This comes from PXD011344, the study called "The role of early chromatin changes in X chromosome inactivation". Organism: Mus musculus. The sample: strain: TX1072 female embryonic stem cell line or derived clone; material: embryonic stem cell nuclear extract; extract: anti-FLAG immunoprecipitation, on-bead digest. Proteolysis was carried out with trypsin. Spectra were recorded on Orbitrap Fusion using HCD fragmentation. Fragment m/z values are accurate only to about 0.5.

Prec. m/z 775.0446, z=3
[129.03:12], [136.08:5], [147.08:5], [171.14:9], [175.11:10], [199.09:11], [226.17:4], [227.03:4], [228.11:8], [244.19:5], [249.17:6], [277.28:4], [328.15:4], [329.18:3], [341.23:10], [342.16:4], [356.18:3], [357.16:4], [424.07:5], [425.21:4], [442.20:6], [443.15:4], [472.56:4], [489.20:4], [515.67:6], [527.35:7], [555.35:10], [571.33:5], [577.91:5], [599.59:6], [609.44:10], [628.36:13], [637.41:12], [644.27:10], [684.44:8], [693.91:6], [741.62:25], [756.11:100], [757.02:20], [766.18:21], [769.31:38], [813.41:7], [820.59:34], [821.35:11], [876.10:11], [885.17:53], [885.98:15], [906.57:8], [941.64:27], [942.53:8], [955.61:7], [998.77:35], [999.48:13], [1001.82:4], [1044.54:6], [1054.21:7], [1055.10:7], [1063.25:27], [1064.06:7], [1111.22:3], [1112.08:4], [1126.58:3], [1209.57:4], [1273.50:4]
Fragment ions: 175.11 = y1 | 577.91 = y10++ | 756.11 = y14++ | 820.59 = y15++ | 885.17 = y16++ | 941.64 = y17++ | 998.77 = y18++ | 1063.25 = y19++ | 741.62 = y20+++ | 199.09 = b2 | 328.15 = b3 | 442.20 = b4 | 555.35 = b5 | 684.44 = b6 | 813.41 = b7 | 876.10 = y16-H2O++ | 171.14 = a2 | 628.36 = y11++ or y17+++ | 769.31 = prec-H2O+++
Ranked matches: {"TPENLEEPSATPNPSRTPTER": "high"}
Calculated mass: 2322.1088 Da; Precursor error: +1.4 ppm; Explained intensity: 58%; From protein: Protein Shroom3 (Shroom3, Q9QXN0); Location: 3-23; Organism: Mus musculus; Order taken from the database: P8-T11, P12-E20